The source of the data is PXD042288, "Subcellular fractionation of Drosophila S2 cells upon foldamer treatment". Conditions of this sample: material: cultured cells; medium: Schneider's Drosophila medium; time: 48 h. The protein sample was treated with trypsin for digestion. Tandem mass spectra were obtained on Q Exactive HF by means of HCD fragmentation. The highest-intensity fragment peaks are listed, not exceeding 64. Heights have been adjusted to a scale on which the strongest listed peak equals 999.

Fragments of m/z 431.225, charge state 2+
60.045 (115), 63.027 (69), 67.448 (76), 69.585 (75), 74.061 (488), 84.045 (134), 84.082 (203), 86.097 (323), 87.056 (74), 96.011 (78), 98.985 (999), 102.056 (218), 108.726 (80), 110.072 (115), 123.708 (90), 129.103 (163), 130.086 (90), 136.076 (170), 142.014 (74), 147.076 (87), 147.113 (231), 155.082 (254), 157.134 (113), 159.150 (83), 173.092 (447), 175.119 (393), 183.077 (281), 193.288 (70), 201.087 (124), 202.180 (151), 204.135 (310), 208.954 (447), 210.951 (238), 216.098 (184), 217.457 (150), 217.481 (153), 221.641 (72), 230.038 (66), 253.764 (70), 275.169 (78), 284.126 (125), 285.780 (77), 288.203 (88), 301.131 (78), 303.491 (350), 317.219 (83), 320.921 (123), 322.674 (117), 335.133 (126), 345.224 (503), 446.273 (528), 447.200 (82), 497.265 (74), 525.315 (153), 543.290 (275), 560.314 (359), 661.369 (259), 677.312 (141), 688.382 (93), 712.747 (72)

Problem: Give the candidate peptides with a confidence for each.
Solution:
1) EATNTGIR (0.99)

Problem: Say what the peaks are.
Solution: 175.119 y1, 288.203 y2, 345.224 y3, 446.273 y4, 560.314 y5, 661.369 y6, 201.087 b2, 543.290 y5-NH3, 322.674 y6-NH3^2, 183.077 b2-H2O, 284.126 b3-H2O, 102.056 a1, 173.092 a2, 74.061 imm T, 84.045 imm E-H2O, 86.097 imm L/I, 87.056 imm N